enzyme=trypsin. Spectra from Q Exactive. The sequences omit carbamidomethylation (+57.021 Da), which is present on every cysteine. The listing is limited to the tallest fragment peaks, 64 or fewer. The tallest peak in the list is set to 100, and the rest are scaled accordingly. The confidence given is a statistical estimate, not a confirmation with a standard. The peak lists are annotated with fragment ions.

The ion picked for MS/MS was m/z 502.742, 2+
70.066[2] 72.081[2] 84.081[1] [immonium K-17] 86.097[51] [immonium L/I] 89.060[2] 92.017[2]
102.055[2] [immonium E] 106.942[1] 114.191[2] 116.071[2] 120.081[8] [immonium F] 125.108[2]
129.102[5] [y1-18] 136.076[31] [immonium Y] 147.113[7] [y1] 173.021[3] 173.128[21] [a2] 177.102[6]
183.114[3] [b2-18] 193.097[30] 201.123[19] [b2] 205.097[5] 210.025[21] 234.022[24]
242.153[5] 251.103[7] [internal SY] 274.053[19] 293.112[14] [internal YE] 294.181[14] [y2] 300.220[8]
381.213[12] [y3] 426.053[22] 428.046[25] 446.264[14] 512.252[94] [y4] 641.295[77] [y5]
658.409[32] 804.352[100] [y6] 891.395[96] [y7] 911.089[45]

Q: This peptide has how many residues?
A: 8 amino acid residues.

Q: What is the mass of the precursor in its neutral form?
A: The value is 1003.469 Da, the product of (m/z − 1.00728) and 2.

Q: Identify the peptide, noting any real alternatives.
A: LSYEMSFK 99%

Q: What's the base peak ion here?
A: The peak at m/z 804.352 belongs to y6, i.e. the last 6 residues (YEMSFK), charge 1+.

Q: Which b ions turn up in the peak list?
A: b2.

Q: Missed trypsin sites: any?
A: No missed cleavages.